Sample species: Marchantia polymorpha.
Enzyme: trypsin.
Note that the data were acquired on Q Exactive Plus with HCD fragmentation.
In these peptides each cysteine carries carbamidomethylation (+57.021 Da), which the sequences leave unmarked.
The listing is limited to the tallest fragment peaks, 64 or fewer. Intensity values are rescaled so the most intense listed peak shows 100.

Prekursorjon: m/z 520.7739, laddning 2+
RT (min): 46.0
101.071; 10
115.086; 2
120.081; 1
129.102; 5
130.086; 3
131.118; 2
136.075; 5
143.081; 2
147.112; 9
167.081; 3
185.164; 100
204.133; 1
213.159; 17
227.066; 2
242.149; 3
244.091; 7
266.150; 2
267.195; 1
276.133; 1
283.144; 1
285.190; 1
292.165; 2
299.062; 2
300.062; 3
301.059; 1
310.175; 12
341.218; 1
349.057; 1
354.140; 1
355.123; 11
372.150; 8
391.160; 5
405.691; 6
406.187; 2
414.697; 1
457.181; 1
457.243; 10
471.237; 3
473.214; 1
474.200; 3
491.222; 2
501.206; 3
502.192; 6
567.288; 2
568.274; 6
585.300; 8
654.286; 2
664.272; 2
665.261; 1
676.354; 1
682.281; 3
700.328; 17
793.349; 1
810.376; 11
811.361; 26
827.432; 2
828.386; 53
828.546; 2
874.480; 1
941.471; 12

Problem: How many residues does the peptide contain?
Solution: Residues: 8.

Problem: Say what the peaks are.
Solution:
147.112  y1
310.175  y2
457.243  y3
585.300  y4
700.328  y5
828.386  y6
414.697  y6 2+
941.471  y7
471.237  y7 2+
213.159  b2
341.218  b3
129.102  y1-H2O
130.086  y1-NH3
292.165  y2-H2O
567.288  y4-H2O
568.274  y4-NH3
810.376  y6-H2O
811.361  y6-NH3
405.691  y6-H2O 2+
406.187  y6-NH3 2+
185.164  a2
242.149  int(IQ)
244.091  int(QD)
276.133  int(QF)
372.150  int(QDQ)
391.160  int(DQF)
101.071  imm Q
120.081  imm F
136.075  imm Y

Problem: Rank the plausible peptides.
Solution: VIQDQFYK (prob. 0.99)